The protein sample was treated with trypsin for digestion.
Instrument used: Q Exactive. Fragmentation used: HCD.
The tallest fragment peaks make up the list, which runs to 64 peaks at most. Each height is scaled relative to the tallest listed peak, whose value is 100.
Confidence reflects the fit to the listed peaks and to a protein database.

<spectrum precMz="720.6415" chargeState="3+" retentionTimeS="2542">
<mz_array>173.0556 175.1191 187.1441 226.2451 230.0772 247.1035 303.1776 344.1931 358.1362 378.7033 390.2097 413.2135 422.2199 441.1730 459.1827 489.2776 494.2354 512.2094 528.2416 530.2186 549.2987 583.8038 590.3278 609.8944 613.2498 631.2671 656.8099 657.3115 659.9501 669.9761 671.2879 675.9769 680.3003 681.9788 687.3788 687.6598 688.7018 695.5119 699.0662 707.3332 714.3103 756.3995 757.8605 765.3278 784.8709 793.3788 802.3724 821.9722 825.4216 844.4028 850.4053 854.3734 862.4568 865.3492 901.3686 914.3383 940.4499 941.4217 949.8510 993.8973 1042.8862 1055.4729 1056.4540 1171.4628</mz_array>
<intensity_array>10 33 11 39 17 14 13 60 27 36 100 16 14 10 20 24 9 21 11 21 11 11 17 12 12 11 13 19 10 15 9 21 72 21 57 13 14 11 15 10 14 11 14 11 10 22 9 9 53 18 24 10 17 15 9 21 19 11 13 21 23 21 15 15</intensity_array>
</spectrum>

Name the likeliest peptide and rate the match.
DGGQTATTSGLDDSS[+79.9663]PTVSQR 99%

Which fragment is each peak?
  175.1191 y1
  303.1776 y2
  390.2097 y3
  489.2776 y4
  590.3278 y5
  687.3788 y6
  344.1931 y6(2+)
  854.3734 y7
  1171.4628 y10
  671.2879 y12(2+)
  765.3278 y14(2+)
  173.0556 b2
  230.0772 b3
  358.1362 b4
  459.1827 b5
  530.2186 b6
  631.2671 b7
  756.3995 y7-H3PO4
  378.7033 y7-H3PO4(2+)
  422.2199 y8-H3PO4(2+)
  441.1730 b5-H2O
  512.2094 b6-H2O
  714.3103 b8-H2O

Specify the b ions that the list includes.
b2, b3, b4, b5, b6 and b7.

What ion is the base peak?
At m/z 390.2097 the ion is y3, which denotes the last 3 residues (SQR), charge 1+.